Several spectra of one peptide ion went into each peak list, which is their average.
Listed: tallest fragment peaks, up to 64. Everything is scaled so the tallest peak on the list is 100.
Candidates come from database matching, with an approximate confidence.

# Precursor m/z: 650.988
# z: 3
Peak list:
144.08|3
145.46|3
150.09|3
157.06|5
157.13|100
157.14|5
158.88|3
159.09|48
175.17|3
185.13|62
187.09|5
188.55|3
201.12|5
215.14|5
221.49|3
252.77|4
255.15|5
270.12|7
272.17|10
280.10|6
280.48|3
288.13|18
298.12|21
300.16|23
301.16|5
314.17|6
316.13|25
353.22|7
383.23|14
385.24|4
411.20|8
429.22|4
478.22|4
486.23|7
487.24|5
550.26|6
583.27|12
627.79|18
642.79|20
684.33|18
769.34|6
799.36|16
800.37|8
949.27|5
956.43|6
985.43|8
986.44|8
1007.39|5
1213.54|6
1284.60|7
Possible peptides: {"ALEWLADIWWDDKK(hex)": "tentative", "ALEWLADIWWDDK(hex)K": "doubtful"}
The peaks do not settle the modification site.
Assignments under the best match:
| m/z | ion |
|---|---|
| 157.13 | a2 |
| 185.13 | b2 |
| 159.09 | imm. W |
| 300.16 | internal LAD |
| 411.20 | internal LEW-H2O |
| 486.23 | internal WLAD |
| 1284.60 | b10 |
| 314.17 | b3 |
| 301.16 | internal LAD 13C |
| 429.22 | internal LEW |

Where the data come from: The experiment used HCD for fragmentation.